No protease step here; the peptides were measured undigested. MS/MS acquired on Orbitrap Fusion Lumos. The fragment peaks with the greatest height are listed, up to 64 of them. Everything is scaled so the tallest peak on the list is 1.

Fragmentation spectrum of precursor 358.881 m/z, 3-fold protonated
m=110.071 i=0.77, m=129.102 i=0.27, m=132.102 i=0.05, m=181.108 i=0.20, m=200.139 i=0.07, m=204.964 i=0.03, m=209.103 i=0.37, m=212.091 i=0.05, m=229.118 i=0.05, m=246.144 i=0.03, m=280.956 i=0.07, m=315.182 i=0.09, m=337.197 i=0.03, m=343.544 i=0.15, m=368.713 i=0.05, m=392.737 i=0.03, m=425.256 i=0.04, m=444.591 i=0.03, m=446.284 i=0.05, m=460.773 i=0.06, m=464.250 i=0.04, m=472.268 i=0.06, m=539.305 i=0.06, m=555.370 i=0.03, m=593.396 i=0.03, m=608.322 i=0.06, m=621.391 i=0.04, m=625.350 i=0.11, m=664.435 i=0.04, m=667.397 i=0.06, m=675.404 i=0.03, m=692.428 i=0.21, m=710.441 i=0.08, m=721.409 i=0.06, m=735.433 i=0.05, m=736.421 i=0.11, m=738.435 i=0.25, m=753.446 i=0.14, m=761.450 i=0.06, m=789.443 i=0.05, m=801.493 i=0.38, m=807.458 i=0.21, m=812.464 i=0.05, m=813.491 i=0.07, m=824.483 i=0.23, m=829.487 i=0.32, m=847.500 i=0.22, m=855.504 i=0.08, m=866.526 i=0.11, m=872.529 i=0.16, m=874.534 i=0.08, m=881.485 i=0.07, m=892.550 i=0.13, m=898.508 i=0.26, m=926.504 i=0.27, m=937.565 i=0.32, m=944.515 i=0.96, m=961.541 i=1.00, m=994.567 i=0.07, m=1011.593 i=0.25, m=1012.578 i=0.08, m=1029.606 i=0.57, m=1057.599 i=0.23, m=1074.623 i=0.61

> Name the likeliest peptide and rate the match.
HAKAKRHNL
Assignment confidence: 99%
Other possibilities: n/a

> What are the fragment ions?
immonium H: 110.071
precursor: 1074.623
a7: 801.493
b2: 209.103
b7: 829.487
y8: 937.565
b8-NH3: 926.504
y6: 738.435
b6: 692.428
a2: 181.108
y7: 866.526
b8²⁺: 472.268
y5: 667.397
y6-NH3: 721.409
y8-NH3²⁺: 460.773
y4: 539.305
y1: 132.102
y2-NH3: 229.118
b7-NH3: 812.464
a6: 664.435
y7-NH3²⁺: 425.256
b6-NH3: 675.404
y2: 246.144
b3: 337.197

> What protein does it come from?
Ubiquitin carboxyl-terminal hydrolase 22 (USP22, Q9UPT9), residues 93 to 101.

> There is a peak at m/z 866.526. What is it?
The annotation at m/z 866.526 is y7, which stands for the last 7 residues (KAKRHNL), charge 1+.